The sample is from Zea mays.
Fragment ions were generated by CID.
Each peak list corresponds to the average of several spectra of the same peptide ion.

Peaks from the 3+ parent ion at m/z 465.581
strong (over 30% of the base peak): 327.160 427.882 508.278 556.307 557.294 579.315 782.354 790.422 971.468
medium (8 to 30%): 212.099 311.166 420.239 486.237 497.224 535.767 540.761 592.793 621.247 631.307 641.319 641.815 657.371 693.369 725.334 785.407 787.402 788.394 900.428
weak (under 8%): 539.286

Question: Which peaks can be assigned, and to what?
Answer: {"internal PNV": 311.166, "y_4": 420.239, "y_12³⁺": 427.882, "y_9²⁺": 486.237, "internal PNVAD": 497.224, "y_10²⁺": 535.767, "y_5-H2O": 539.286, "y_5": 557.294, "y_11²⁺": 592.793, "y_12²⁺": 641.319, "y_12²⁺ 13C": 641.815, "y_7": 785.407, "y_8": 900.428, "y_9": 971.468}

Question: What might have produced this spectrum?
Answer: LPNVADEVHSVSK (99%)